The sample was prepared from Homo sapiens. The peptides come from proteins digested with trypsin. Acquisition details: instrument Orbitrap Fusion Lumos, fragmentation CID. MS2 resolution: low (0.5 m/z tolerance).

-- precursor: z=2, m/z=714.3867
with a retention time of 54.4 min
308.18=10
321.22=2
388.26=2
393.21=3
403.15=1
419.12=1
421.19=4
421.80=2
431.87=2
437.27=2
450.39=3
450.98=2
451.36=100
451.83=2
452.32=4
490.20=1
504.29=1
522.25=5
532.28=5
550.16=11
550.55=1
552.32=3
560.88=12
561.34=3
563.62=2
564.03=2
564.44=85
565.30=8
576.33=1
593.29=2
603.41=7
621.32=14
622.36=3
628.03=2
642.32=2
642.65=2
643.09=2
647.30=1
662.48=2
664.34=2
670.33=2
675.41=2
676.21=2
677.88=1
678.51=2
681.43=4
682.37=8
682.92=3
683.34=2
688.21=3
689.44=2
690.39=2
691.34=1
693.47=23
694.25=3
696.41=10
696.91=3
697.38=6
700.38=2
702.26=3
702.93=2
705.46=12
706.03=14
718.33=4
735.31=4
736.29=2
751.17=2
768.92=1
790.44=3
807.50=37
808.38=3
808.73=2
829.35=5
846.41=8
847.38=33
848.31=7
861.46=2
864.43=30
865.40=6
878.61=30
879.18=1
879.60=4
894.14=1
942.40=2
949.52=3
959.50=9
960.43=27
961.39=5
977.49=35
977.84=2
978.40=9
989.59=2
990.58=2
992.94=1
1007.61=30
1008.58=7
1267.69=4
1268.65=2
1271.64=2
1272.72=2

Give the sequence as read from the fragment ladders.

The precursor sits at m/z 714.3867 with charge 2+, so the neutral mass is 1426.759 Da.

y series, C-terminal residue first, counted from water plus a proton (19.018):
y1 451.36: +432.34 = K(+304.21)
y2 564.44: +113.08 = L/I
y3 693.47: +129.03 = E
y4 807.50: +114.03 = N
y5 878.61: +71.11 = A
y6 1007.61: +129.00 = E
From the last y ion to the whole peptide (MH+): 420.16 = a gap (residues unknown)

b series, N-terminal end first, starting from the mass of a proton (1.007):
b? 308.18: +307.17 = a gap that fits C(+57.02) + F, or C(+57.02) + M(+15.99) (order open)
b? 421.19: +113.01 = L/I
b? 550.16: +128.97 = E
b? 621.32: +71.16 = A
b? 735.31: +113.99 = N
b? 864.43: +129.12 = E
b? 977.49: +113.06 = L/I
Between the last b ion and the whole peptide (MH+ - H2O): 432.27 = K(+304.21)

Partial sequence: [307.17]LEANELK[TMTpro]. L is written for L/I.

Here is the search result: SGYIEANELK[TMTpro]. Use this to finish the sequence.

The gap of 307.17 is SGY, calculated 307.117.
Whole peptide: calculated 1426.763 Da, measured 1426.759.

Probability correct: 0.99
Explained peaks: 308.18 = b3; 393.21 = a4; 421.19 = b4; 451.36 = y1; 522.25 = a5; 532.28 = b5-H2O; 550.16 = b5; 560.88 = y7++; 564.44 = y2; 565.30 = y2 13C; 593.29 = a6; 621.32 = b6; 622.36 = b6 13C; 675.41 = y3-H2O; 693.47 = y3; 705.46 = p-H2O++; 718.33 = b7-NH3; 735.31 = b7; 736.29 = b7 13C; 790.44 = y4-NH3; 807.50 = y4; 808.38 = y4 13C; 846.41 = b8-H2O; 847.38 = b8-NH3; 848.31 = b8-NH3 13C; 864.43 = b8; 865.40 = b8 13C; 878.61 = y5; 949.52 = a9; 959.50 = b9-H2O; 960.43 = b9-NH3; 961.39 = b9-NH3 13C; 977.49 = b9; 989.59 = y6-H2O; 1007.61 = y6; 1008.58 = y6 13C